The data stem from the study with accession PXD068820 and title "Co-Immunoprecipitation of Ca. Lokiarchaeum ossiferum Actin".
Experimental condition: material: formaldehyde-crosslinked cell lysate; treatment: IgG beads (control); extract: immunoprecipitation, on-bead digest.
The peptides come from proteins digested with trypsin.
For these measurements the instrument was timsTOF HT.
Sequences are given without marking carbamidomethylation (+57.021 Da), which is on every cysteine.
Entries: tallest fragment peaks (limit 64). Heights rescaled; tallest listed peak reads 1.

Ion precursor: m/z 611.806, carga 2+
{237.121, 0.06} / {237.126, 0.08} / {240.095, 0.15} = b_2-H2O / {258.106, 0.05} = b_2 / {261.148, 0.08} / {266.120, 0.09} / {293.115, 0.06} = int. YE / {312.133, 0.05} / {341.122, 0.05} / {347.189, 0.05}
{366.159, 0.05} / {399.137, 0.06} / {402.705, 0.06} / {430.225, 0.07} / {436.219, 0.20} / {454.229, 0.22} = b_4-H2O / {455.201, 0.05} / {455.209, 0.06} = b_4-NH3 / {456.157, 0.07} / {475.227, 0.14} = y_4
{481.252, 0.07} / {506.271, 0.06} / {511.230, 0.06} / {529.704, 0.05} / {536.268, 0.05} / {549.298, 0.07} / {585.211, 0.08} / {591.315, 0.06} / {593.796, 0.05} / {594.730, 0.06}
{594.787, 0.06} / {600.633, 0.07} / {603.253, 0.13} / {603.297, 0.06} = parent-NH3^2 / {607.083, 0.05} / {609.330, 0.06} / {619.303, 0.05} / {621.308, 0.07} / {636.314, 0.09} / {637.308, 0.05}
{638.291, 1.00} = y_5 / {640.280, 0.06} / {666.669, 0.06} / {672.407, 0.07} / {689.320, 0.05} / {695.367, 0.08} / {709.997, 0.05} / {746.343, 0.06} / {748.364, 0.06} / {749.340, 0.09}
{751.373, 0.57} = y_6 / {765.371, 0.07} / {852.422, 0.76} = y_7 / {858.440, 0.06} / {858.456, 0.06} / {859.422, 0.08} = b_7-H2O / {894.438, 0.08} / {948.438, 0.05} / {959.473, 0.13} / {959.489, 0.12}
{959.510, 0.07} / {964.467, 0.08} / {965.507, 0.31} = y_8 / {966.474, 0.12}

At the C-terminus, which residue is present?
R (arginine).

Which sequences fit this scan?
EQLTIYEGNR
Confidence: very high, 99%

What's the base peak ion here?
Identity of m/z 638.291: y_5 - the last 5 residues (YEGNR), charge 1+.

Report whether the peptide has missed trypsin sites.
No site was missed.